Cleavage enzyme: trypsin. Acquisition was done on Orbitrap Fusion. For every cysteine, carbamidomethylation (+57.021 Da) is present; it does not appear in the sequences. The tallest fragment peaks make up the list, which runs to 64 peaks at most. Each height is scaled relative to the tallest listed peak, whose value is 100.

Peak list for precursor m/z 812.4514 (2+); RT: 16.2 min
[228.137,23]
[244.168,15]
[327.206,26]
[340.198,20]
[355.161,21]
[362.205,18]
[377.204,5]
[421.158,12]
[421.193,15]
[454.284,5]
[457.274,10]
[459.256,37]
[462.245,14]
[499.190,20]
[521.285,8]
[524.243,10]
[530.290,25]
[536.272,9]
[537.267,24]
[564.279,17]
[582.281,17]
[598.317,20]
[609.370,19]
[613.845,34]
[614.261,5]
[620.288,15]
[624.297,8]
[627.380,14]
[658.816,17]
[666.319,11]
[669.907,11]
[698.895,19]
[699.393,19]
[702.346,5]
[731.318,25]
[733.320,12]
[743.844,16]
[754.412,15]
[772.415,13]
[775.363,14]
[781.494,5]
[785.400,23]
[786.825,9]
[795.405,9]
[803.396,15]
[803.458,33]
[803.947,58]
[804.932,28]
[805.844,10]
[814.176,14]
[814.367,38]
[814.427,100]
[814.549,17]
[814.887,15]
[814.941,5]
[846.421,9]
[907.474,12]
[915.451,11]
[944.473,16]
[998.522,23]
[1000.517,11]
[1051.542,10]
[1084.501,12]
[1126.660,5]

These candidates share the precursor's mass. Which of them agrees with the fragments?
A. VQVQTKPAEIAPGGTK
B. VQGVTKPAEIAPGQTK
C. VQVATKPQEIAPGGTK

C (VQVATKPQEIAPGGTK). Matched b and y ion counts: 7 for A, 3 for B and 9 for C.

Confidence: 99%
Fragment assignments: 362.205 = y4, 459.256 = y5, 530.290 = y6, 772.415 = y8, 613.845 = y12^2, 698.895 = y14^2, 228.137 = b2, 327.206 = b3, 627.380 = b6, 754.412 = y8-H2O, 609.370 = b6-H2O, 803.458 = precursor-H2O^2, 803.947 = precursor-NH3^2, 355.161 = int. PQE, 699.393 = y14^2 M+1